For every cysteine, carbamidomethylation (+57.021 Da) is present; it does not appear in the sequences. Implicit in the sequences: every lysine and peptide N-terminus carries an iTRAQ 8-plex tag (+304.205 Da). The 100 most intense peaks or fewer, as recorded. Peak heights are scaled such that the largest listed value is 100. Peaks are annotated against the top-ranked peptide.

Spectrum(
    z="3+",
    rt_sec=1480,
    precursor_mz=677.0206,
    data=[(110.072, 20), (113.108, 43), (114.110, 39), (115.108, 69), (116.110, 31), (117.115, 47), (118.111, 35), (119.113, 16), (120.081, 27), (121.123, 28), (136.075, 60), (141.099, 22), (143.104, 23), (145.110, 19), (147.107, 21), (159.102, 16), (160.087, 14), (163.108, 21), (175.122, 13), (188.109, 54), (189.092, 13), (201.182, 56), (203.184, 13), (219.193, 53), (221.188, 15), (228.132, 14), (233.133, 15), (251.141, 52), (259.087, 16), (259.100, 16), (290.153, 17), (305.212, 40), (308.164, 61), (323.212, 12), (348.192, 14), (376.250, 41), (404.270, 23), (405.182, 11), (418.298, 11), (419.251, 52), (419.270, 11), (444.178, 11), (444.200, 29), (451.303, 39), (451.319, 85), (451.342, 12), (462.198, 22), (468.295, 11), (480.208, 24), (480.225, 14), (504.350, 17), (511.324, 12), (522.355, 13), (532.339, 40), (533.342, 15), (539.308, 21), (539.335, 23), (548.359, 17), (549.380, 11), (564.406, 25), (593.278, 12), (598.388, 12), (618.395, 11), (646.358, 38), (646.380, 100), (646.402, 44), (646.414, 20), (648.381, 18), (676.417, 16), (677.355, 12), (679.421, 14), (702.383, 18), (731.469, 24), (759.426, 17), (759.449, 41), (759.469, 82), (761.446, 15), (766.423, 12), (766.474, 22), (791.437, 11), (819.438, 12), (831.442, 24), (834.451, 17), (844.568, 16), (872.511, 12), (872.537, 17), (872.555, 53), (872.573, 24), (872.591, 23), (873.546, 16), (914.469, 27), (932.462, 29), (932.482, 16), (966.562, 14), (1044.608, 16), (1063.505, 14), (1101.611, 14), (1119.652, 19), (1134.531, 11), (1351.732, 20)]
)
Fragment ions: 451.319 y1, 564.406 y2, 679.421 y3, 766.474 y4, 376.250 b1, 539.308 b2, 702.383 b3, 932.462 b5, 1063.505 b6, 1134.531 b7, 914.469 b5-H2O, 511.324 a2, 136.075 immonium Y, 305.212 intact tag, 113.108 reporter ion, 114.110 reporter ion, 115.108 reporter ion, 116.110 reporter ion, 117.115 reporter ion, 118.111 reporter ion, 119.113 reporter ion, 121.123 reporter ion
Call: AYYETMAESDLK
Probability: 99%
Formula: C76[13C]14H141N19[15N]2O29S; Calculated mass: 2028.0335 Da; Matched intensity: 29%; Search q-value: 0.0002; Species: Arachis hypogaea; Measured neutral mass: 2028.040 Da; Order not shown by the fragments: E4-T5

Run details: The sample comes from Arachis hypogaea. Experimental condition: run type: fraction series; material: shell; extract: high-pH reversed-phase peptide fraction; itraq channels: mixed treatment conditions. Digestion: trypsin. Spectra were acquired on TripleTOF 5600.